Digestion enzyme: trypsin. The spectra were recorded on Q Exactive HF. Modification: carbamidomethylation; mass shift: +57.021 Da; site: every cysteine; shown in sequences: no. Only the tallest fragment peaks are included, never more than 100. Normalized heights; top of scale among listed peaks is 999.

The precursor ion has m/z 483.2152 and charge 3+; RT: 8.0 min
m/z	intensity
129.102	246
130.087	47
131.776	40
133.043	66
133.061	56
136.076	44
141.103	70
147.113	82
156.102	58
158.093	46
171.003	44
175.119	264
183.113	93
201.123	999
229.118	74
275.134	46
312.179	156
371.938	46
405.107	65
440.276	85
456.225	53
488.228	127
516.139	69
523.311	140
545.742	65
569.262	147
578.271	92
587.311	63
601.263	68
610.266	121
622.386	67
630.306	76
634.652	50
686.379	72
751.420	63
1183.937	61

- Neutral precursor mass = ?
  The expression (m/z − 1.00728) × 3 evaluates to 1446.624 Da.

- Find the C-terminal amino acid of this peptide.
  Arginine, symbol R.

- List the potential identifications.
  DIEDCEVM[+15.9949]KHR
ID confidence: very strong
Close rivals: none

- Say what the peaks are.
  175.119 y1 +R, 312.179 y2 +H, 440.276 y3 +K, 587.311 y4 +M[+15.9949], 686.379 y5 +V, 488.228 y7++ +CE, 545.742 y8++ +D, 610.266 y9++ +E, 229.118 b2 +DI, 158.093 y1-NH3, 523.311 y4-CH4SO, 751.420 y6-CH4SO, 601.263 y9-H2O++, 201.123 a2, 405.107 internal-EDC, 133.043 imm C(cam)

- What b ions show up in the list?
  b2.

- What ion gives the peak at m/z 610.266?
  m/z: 610.266 | Ion: y9++ | Description: the last 9 residues (EDCEVMKHR), charge 2+

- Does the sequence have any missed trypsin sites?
  1, C-terminal to K9.

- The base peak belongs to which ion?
  The m/z 201.123 peak is a2, meaning the first 2 residues (DI), charge 1+, minus CO.